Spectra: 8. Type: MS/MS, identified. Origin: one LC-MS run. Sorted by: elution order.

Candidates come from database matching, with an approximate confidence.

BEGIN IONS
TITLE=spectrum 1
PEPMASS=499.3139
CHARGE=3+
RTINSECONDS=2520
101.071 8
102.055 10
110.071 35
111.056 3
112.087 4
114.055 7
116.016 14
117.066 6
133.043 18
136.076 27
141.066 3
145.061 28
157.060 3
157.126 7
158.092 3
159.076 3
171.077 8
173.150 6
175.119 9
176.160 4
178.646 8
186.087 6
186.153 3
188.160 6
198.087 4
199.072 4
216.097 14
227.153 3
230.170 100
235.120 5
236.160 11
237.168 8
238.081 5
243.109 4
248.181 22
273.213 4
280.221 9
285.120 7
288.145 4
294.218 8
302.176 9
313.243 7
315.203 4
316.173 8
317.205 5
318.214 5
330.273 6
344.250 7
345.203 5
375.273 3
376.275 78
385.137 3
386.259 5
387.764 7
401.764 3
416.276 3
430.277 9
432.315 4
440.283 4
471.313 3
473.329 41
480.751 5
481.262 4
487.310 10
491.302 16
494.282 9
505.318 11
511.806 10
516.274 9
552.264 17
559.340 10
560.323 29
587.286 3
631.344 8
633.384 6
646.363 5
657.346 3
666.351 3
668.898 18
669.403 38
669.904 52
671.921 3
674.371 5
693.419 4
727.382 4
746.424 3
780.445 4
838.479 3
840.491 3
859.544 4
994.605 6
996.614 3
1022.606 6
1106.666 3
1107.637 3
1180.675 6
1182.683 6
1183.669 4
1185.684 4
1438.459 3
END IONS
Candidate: [TMT6plex]-K[TMT6plex]QSGYPK[TMT6plex] via the M+1 peak
Match confidence: fairly high
Theoretical neutral mass: 1493.9174 Da | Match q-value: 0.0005
Peak annotations: 376.275 (y1) | 473.329 (y2) | 237.168 (y2++) | 693.419 (y4) | 780.445 (y5) | 294.218 (b1++) | 401.764 (b3++) | 859.544 (b4) | 430.277 (b4++) | 1022.606 (b5) | 511.806 (b5++) | 994.605 (a5) | 101.071 (imm. Q) | 136.076 (imm. Y) | 230.170 (whole tag)

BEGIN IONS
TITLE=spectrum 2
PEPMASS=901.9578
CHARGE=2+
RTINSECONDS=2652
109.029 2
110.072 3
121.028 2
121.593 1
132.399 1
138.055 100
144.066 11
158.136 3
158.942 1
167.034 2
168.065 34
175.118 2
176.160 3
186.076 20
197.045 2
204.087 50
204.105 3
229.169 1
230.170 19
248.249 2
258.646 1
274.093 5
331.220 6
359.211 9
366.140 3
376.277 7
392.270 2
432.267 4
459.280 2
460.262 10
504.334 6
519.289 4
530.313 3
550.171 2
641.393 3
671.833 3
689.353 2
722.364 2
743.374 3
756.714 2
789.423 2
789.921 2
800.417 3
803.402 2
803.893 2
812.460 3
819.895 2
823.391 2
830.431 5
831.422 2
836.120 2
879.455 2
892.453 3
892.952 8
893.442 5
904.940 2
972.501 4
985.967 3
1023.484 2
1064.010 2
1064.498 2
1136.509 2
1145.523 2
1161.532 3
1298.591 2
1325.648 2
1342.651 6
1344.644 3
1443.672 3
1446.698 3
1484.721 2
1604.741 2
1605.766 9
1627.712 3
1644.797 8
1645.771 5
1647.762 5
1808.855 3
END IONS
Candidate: [TMT6plex]-ETPC[Carbamidomethyl]IC[Carbamidomethyl]GNHQK[TMT6plex] via the M+1 peak
Match confidence: high
Theoretical neutral mass: 1800.9017 Da | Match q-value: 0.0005
Peak annotations: 376.277 (y1) | 504.334 (y2) | 641.393 (y3) | 812.460 (y5) | 972.501 (y6) | 1342.651 (y9) | 671.833 (y9++) | 722.364 (y10++) | 359.211 (b1) | 460.262 (b2) | 830.431 (b5) | 1161.532 (b8) | 1298.591 (b9) | 1325.648 (y9-NH3) | 331.220 (a1) | 432.267 (a2) | 892.453 (precursor-H2O++) | 892.952 (precursor-NH3++) | 110.072 (imm. H) | 230.170 (whole tag)

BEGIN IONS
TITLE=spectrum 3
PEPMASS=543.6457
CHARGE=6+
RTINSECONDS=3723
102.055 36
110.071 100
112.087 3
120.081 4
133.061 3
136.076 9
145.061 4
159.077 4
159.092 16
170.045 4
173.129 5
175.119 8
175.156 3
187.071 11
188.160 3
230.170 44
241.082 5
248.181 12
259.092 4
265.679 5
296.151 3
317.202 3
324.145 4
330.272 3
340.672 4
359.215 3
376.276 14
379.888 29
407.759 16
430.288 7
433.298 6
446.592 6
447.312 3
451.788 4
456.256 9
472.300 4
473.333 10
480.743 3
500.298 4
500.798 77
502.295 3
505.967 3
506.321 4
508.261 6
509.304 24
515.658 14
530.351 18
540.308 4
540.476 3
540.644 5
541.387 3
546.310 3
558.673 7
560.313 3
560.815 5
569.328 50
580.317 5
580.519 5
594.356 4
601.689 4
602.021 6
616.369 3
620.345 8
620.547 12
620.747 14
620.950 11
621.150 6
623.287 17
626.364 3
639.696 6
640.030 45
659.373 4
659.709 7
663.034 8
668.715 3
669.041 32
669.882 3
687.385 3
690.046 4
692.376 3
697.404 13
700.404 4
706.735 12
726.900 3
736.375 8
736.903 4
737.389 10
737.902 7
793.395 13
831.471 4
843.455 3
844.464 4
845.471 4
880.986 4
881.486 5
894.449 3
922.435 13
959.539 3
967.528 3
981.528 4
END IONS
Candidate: [TMT6plex]-SLDK[TMT6plex]DAVK[TMT6plex]EEDSIHWQRPGK[TMT6plex] via the M+2 peak
Match confidence: high
Theoretical neutral mass: 3253.8231 Da | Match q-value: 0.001
Peak annotations: 376.276 (y1) | 433.298 (y2) | 530.351 (y3) | 265.679 (y3++) | 407.759 (y5++) | 500.798 (y6++) | 569.328 (y7++) | 379.888 (y7+++) | 446.592 (y9+++) | 726.900 (y10++) | 690.046 (y13+++) | 317.202 (b1) | 430.288 (b2) | 451.788 (b4++) | 509.304 (b5++) | 594.356 (b7++) | 515.658 (b8+++) | 558.673 (b9+++) | 601.689 (b10+++) | 959.539 (b11++) | 640.030 (b11+++) | 669.041 (b12+++) | 706.735 (b13+++) | 560.815 (y7-NH3++) | 500.298 (b5-H2O++) | 540.308 (precursor-H2O^6) | 540.476 (precursor-NH3^6) | 159.077 (DA-CO internal) | 187.071 (DA internal) | 241.082 (EE-H2O internal) | 259.092 (EE internal) | 296.151 (HW-CO internal) | 324.145 (HW internal) | 102.055 (imm. E) | 110.071 (imm. H) | 112.087 (imm. R-NH3) | 159.092 (imm. W) | 230.170 (whole tag) | 540.644 (precursor-NH3^6 isotope) | 602.021 (b10+++ isotope)

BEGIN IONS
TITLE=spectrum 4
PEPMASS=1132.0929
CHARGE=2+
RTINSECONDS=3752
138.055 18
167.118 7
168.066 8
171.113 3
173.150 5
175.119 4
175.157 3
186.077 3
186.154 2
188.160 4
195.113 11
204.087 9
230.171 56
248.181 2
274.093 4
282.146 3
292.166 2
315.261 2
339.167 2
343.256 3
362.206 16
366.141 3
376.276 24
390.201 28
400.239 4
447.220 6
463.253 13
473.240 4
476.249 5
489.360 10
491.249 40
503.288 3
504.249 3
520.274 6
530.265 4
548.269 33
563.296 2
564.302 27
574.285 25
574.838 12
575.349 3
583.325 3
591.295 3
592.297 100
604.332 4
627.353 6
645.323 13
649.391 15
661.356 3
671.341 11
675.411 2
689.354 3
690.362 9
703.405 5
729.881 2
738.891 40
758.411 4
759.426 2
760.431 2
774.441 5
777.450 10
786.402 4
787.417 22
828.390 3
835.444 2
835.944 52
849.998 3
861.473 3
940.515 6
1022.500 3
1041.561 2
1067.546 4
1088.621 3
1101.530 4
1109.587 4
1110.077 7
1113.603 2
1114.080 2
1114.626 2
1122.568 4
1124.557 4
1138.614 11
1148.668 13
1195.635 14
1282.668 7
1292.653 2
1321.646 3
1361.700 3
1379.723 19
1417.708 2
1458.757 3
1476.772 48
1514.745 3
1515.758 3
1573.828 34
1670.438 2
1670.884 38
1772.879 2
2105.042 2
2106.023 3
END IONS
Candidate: [TMT6plex]-C[Carbamidomethyl]TTPPPPSGPTYQC[Carbamidomethyl]LK[TMT6plex] via the M+1 peak
Match confidence: high
Theoretical neutral mass: 2261.1590 Da | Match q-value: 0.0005
Peak annotations: 376.276 (y1) | 489.360 (y2) | 649.391 (y3) | 777.450 (y4) | 940.515 (y5) | 1041.561 (y6) | 1138.614 (y7) | 1195.635 (y8) | 1282.668 (y9) | 1379.723 (y10) | 690.362 (y10++) | 1476.772 (y11) | 738.891 (y11++) | 1573.828 (y12) | 787.417 (y12++) | 1670.884 (y13) | 835.944 (y13++) | 390.201 (b1) | 491.249 (b2) | 592.297 (b3) | 689.354 (b4) | 786.402 (b5) | 1067.546 (b8) | 1124.557 (b9) | 760.431 (y4-NH3) | 1361.700 (y10-H2O) | 1458.757 (y11-H2O) | 729.881 (y11-H2O++) | 473.240 (b2-H2O) | 574.285 (b3-H2O) | 671.341 (b4-H2O) | 362.206 (a1) | 463.253 (a2) | 564.302 (a3) | 661.356 (a4) | 758.411 (a5) | 167.118 (PP-CO internal) | 195.113 (PP internal) | 282.146 (PPS internal) | 292.166 (PPP internal) | 339.167 (PPSG internal) | 476.249 (PPPPS internal) | 230.171 (whole tag)

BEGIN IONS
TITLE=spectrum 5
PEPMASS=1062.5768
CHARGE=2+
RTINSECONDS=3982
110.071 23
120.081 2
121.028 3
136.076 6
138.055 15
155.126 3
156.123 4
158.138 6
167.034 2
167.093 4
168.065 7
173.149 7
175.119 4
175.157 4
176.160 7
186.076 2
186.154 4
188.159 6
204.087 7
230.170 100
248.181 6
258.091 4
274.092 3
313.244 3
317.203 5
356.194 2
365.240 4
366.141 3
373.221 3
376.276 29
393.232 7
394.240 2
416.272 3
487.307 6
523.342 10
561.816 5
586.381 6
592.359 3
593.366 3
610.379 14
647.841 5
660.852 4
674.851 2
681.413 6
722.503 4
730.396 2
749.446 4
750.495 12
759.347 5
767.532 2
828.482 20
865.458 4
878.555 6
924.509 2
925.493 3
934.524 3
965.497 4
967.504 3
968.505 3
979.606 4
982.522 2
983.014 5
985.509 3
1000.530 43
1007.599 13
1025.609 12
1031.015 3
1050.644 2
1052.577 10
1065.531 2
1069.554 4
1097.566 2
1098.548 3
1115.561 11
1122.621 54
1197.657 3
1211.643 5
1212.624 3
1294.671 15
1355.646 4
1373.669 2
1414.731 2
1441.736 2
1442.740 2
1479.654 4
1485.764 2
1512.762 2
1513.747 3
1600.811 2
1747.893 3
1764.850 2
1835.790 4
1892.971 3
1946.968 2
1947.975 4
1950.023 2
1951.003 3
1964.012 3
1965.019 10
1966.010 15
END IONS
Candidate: [TMT6plex]-YK[TMT6plex]QEN[Deamidated]GDFASFK[TMT6plex] via the M+2 peak
Match confidence: fairly high
Theoretical neutral mass: 2121.1351 Da
Peak annotations: 376.276 (y1) | 523.342 (y2) | 610.379 (y3) | 681.413 (y4) | 828.482 (y5) | 1000.530 (y7) | 1115.561 (y8) | 865.458 (y11++) | 393.232 (b1) | 750.495 (b2) | 878.555 (b3) | 1007.599 (b4) | 1122.621 (b5) | 1294.671 (b7) | 647.841 (b7++) | 1441.736 (b8) | 1512.762 (b9) | 592.359 (y3-H2O) | 925.493 (y6-H2O) | 982.522 (y7-H2O) | 1097.566 (y8-H2O) | 1098.548 (y8-NH3) | 1355.646 (y10-NH3) | 365.240 (a1) | 722.503 (a2) | 1052.577 (precursor-H2O++) | 730.396 (K[TMT6plex]QEN[Deamidated] internal) | 120.081 (imm. F) | 136.076 (imm. Y) | 230.170 (whole tag) | 593.366 (y3-H2O isotope) | 1442.740 (b8 isotope)

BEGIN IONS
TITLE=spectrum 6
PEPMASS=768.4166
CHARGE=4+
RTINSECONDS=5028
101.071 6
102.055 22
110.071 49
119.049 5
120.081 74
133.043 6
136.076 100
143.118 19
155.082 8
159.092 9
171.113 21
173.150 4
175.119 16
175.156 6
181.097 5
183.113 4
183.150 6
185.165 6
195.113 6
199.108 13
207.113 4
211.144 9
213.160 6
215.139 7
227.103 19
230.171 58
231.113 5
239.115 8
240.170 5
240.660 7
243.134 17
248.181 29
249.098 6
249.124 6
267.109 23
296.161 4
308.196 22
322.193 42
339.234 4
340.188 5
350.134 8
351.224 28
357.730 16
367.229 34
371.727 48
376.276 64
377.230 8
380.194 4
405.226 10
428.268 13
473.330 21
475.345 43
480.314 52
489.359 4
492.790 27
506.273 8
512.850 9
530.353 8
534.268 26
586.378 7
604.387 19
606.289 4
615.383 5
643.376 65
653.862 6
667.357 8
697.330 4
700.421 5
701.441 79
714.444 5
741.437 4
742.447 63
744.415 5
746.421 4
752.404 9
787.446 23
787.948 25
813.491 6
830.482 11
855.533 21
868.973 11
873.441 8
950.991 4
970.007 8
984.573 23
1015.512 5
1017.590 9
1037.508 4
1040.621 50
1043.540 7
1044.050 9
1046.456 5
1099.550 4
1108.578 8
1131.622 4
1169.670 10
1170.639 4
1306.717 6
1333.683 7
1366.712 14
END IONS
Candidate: [TMT6plex]-HLYVLEFSDYPGIHEPLEPEVK[TMT6plex] via the M+1 peak
Match confidence: high
Theoretical neutral mass: 3068.6265 Da | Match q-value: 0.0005
Peak annotations: 376.276 (y1) | 475.345 (y2) | 604.387 (y3) | 701.441 (y4) | 351.224 (y4++) | 830.482 (y5) | 1040.621 (y7) | 1169.670 (y8) | 1306.717 (y9) | 653.862 (y9++) | 787.446 (y12++) | 868.973 (y13++) | 970.007 (y15++) | 1043.540 (y16++) | 367.229 (b1) | 480.314 (b2) | 240.660 (b2++) | 643.376 (b3) | 322.193 (b3++) | 742.447 (b4) | 371.727 (b4++) | 855.533 (b5) | 428.268 (b5++) | 984.573 (b6) | 492.790 (b6++) | 667.357 (b9++) | 950.991 (b14++) | 1015.512 (b15++) | 586.378 (y3-H2O) | 1099.550 (y17-NH3++) | 339.234 (a1) | 615.383 (a3) | 143.118 (GI-CO internal) | 155.082 (PG internal) | 171.113 (GI internal) | 183.150 (PL-CO internal) | 185.165 (VL-CO internal) | 199.108 (EP-CO internal) | 211.144 (PL internal) | 213.160 (VL internal) | 215.139 (LE-CO internal) | 227.103 (EP internal) | 239.115 (HE-CO internal) | 243.134 (LE internal) | 249.098 (HE-H2O internal) | 267.109 (HE internal) | 340.188 (EPL internal) | 350.134 (FSD internal) | 380.194 (IHE internal) | 405.226 (PGIH internal) | 534.268 (PGIHE internal) | 102.055 (imm. E) | 110.071 (imm. H) | 120.081 (imm. F) | 136.076 (imm. Y) | 230.171 (whole tag) | 787.948 (y12++ isotope) | 1044.050 (y16++ isotope)

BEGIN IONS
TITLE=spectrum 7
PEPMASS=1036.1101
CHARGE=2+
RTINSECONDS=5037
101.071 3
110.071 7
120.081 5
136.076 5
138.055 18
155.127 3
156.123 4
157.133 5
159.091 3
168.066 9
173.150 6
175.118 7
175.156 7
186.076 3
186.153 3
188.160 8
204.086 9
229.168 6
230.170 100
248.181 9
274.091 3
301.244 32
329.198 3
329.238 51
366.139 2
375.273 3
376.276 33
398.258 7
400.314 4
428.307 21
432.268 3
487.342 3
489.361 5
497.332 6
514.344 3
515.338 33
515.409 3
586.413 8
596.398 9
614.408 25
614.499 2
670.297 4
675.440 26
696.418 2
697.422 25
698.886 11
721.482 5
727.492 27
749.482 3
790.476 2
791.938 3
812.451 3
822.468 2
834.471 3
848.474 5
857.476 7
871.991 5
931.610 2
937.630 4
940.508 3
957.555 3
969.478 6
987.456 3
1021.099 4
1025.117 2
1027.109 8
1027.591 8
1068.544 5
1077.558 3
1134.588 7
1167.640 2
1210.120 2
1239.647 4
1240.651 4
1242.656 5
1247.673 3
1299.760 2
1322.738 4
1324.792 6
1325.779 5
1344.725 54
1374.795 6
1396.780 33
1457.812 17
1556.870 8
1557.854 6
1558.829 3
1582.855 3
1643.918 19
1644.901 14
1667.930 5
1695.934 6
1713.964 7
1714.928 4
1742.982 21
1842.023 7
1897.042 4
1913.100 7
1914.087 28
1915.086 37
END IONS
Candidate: [TMT6plex]-VVSVLPIGHQDWLK[TMT6plex] with a sodium ion in place of a proton (+21.982 Da) (unlocalised)
Match confidence: fairly high
Peak annotations: 376.276 (y1) | 489.361 (y2) | 675.440 (y3) | 812.451 (y4) | 940.508 (y5) | 1077.558 (y6) | 1134.588 (y7) | 1247.673 (y8) | 1344.725 (y9) | 1457.812 (y10) | 1556.870 (y11) | 1643.918 (y12) | 1742.982 (y13) | 871.991 (y13++) | 329.238 (b1) | 428.307 (b2) | 515.338 (b3) | 614.408 (b4) | 727.492 (b5) | 937.630 (b7) | 1396.780 (b11) | 698.886 (b11++) | 1582.855 (b12) | 791.938 (b12++) | 1695.934 (b13) | 848.474 (b13++) | 497.332 (b3-H2O) | 596.398 (b4-H2O) | 301.244 (a1) | 400.314 (a2) | 487.342 (a3) | 586.413 (a4) | 1027.109 (precursor-H2O++) | 1027.591 (precursor-NH3++) | 670.297 (PIGHQD[Cation:Na] internal) | 101.071 (imm. Q) | 110.071 (imm. H) | 159.091 (imm. W) | 230.170 (whole tag)

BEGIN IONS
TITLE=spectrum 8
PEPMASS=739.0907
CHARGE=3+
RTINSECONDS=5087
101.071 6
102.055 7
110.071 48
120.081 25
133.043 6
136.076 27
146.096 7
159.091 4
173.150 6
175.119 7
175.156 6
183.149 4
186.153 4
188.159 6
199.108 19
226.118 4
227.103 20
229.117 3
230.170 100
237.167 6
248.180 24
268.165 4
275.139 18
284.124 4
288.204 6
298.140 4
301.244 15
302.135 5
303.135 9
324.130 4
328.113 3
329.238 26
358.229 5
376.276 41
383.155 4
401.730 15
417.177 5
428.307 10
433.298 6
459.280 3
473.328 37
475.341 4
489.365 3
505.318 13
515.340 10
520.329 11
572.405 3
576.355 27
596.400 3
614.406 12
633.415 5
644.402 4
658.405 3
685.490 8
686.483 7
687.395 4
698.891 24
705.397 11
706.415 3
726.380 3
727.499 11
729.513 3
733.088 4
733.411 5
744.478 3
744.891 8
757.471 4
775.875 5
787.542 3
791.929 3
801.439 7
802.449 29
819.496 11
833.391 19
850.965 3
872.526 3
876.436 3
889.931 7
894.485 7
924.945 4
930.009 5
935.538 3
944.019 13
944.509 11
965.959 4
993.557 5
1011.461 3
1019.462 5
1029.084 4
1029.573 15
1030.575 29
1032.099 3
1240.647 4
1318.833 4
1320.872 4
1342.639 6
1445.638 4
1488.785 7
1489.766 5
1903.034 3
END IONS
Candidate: [TMT6plex]-VVSVLPIGHQDWLSGK[TMT6plex] plus a sodium ion in place of a proton (+21.982 Da), site not determined
Match confidence: fairly high
Peak annotations: 376.276 (y1) | 433.298 (y2) | 520.329 (y3) | 633.415 (y4) | 819.496 (y5) | 1488.785 (y11) | 744.891 (y11++) | 801.439 (y12++) | 850.965 (y13++) | 894.485 (y14++) | 944.019 (y15++) | 329.238 (b1) | 428.307 (b2) | 515.340 (b3) | 614.406 (b4) | 727.499 (b5) | 698.891 (b11++) | 791.929 (b12++) | 596.400 (b4-H2O) | 301.244 (a1) | 733.088 (precursor-H2O+++) | 733.411 (precursor-NH3+++) | 268.165 (PIG internal) | 101.071 (imm. Q) | 110.071 (imm. H) | 159.091 (imm. W) | 230.170 (whole tag)

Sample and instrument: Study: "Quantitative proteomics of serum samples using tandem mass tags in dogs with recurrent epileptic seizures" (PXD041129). Sample species: Canis lupus. Sample details: material: serum. Digestion was done with trypsin. Instrument used: Q Exactive.